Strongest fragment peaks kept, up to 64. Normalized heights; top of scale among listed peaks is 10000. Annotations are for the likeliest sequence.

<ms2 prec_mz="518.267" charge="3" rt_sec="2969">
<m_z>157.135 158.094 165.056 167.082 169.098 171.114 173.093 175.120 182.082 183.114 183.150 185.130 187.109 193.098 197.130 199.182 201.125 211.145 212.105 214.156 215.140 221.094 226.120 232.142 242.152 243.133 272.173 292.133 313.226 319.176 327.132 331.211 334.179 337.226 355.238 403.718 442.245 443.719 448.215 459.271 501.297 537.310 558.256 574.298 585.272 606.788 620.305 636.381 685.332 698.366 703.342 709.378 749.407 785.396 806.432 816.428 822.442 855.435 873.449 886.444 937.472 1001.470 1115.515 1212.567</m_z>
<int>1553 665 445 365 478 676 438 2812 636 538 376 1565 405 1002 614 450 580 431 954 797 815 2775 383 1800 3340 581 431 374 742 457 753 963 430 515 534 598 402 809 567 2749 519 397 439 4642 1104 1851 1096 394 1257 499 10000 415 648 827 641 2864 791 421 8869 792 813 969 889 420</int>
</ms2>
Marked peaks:
175.120	y1
232.142	y2
319.176	y3
448.215	y4
585.272	y5
698.366	y6
785.396	y7
886.444	y8
1001.470	y9
1115.515	y10
558.256	y10++
1212.567	y11
606.788	y11++
185.130	b2
242.152	b3
158.094	y1-NH3
157.135	a2
214.156	a3
327.132	internal-PND
Possible peptides:
1. LAGVPNDTSLHESGR - very high
Mods: none | Monoisotopic mass: 1551.7641 Da | Matched intensity: 29% | Backbone bonds with an ion: 13 of 14
Probable co-eluting peptide: YGIEDQVGR (2+, m/z 518.76): b2 221.094, y3 331.211, b3 334.179, y4 459.271, y5 574.298, y6 703.342, y7 816.428, y8 873.449

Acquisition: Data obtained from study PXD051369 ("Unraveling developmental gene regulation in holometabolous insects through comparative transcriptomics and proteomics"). In terms of species, the sample is from Bombyx mori. Recorded for this sample: material: whole animal; time: egg, freshly laid (white); stage: egg. The digestion used trypsin. Instrument = Orbitrap Exploris 480; fragmentation = HCD.